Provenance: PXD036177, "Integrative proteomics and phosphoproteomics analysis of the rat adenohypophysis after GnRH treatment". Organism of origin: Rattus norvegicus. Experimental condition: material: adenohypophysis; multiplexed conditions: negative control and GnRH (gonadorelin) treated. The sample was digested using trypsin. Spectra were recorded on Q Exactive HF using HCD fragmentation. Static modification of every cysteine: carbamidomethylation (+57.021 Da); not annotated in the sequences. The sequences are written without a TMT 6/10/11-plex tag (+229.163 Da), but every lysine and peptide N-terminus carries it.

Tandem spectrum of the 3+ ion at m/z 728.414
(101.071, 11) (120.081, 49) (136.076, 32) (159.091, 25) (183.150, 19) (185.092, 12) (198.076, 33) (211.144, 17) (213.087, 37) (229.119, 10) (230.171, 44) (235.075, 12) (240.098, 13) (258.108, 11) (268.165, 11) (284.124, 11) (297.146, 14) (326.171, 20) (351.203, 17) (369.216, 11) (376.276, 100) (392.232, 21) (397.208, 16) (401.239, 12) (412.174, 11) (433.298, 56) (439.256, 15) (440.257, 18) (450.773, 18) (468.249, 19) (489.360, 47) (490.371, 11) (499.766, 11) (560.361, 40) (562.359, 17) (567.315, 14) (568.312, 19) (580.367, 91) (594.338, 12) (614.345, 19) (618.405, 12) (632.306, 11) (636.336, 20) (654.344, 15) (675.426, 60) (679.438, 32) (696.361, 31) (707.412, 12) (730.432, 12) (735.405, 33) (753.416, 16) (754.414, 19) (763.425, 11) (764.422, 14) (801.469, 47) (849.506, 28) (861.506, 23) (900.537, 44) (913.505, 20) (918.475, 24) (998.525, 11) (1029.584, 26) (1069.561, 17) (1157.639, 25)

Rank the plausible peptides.
ALQSTAVEQISM[Oxidation]VFGK (99%)

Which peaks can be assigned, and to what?
101.071 = immonium Q, 120.081 = immonium F, 230.171 = intact tag, 376.276 = y1, 433.298 = y2, 562.359 = y3-H2O, 580.367 = y3, 679.438 = y4, 730.432 = b5, 801.469 = b6, 849.506 = y6-CH4SO, 900.537 = b7, 913.505 = y6, 1029.584 = b8, 1157.639 = b9

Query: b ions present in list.
b5, b6, b7, b8 and b9.

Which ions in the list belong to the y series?
y1, y2, y3, y4 and y6.

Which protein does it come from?
Atypical kinase COQ8A, mitochondrial (Coq8a, Q5BJQ0), residues 42 to 57.